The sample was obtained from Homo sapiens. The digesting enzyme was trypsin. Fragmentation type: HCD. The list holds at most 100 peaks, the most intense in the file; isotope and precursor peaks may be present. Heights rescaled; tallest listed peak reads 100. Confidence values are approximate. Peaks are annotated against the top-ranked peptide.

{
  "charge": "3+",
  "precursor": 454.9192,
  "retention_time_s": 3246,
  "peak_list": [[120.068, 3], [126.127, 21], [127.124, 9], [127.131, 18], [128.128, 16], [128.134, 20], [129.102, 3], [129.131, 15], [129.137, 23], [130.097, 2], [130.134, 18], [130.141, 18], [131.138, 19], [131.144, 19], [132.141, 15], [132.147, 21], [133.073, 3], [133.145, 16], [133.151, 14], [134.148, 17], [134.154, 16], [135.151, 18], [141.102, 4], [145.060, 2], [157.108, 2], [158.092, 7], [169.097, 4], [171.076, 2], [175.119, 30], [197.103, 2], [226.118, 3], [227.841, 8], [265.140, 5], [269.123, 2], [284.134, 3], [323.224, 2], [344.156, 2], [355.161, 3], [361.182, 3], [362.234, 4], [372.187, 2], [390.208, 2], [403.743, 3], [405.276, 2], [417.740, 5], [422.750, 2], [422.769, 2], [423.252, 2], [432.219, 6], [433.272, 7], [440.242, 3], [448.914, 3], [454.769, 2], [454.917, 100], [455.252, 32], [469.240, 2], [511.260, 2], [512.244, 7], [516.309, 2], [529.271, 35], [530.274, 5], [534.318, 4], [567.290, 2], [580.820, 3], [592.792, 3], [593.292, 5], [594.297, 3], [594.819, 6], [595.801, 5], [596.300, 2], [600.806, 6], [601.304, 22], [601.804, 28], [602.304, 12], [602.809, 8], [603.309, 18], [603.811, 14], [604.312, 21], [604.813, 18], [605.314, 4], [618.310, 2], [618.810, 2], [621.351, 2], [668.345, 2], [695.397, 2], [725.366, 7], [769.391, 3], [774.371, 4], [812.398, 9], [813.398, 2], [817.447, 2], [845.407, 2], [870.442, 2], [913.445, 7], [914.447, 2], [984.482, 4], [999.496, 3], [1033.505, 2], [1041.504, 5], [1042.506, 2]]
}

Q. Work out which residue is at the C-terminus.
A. R = arginine.

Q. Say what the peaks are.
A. y1 +R at 175.119, y3 +GE at 361.182, y4 +A at 432.219, y5 +P at 529.271, y5^2 at 265.140, b1 +[TMTpro]-G at 362.234, b2 +A at 433.272, b3 +T at 534.318, b4 +S at 621.351, b6^2 +GR at 417.740, b10^2 at 594.819, y1-18 at 157.108, y1-17 at 158.092, y3-17 at 344.156, y5-18 at 511.260, y5-17 at 512.244, y6-17 at 668.345, y7-17 at 725.366, y8-17 at 812.398, y9-17 at 913.445, y10-17 at 984.482, b3-18 at 516.309, b6-17 at 817.447, a2 at 405.276, p-18^3 at 448.914, p^3 at 454.917, int(PA-28) at 141.102, int(SG) at 145.060, int(PA) at 169.097, int(PAG) at 226.118, int(PAGE) at 355.161, reporter at 126.127, reporter at 127.124, reporter at 127.131, reporter at 128.128, reporter at 128.134, reporter at 129.131, reporter at 129.137, reporter at 130.134, reporter at 130.141, reporter at 131.138, reporter at 131.144, reporter at 132.141, reporter at 132.147, reporter at 133.145, reporter at 133.151, reporter at 134.148, reporter at 134.154, reporter at 135.151, p^3 isotope at 455.252, y5 isotope at 530.274, y8-17 isotope at 813.398, y9-17 isotope at 914.447

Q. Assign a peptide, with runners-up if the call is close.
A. [TMTpro]-GATSGRPAGER
Confidence: confident, 99%

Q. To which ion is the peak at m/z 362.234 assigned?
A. Peak m/z 362.234 -> b1: the first residue (G), charge 1+.

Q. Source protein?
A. Ubiquitin carboxyl-terminal hydrolase MINDY-1 (MINDY1, Q8N5J2), residues 446 to 456.